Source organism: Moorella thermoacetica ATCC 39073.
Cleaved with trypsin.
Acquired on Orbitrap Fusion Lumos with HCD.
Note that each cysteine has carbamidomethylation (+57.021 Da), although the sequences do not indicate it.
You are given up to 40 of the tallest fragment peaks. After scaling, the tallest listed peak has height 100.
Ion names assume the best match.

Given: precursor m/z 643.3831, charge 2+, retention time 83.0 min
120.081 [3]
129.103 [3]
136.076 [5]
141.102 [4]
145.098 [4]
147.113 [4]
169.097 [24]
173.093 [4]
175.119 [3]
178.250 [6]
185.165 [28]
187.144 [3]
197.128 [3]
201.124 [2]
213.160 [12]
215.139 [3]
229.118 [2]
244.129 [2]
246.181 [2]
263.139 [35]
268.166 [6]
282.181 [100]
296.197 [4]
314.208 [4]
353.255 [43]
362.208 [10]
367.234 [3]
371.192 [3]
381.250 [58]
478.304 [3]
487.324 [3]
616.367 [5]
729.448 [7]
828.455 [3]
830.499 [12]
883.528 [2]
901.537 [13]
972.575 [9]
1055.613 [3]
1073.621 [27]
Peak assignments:
147.113  y1
246.181  y2
487.324  y4
616.367  y5
729.448  y6
830.499  y7
901.537  y8
972.575  y9
1073.621  y10
213.160  b2
314.208  b3
129.103  y1-H2O
883.528  y8-H2O
1055.613  y10-H2O
296.197  b3-H2O
367.234  b4-H2O
185.165  a2
244.129  internal-TAA
371.192  internal-LEQ
Peptide: VITAATLEQIVK
Assignment confidence: 0.90
Chemical formula: C58H104N14O18
Monoisotopic mass: 1284.7653 Da
Precursor error: -10.6 ppm
Backbone bonds with an ion: 9 of 11
Protein match: Oxygen sensor histidine kinase NreB (Moth_0974, Q2RJV0)
Residues: 5-16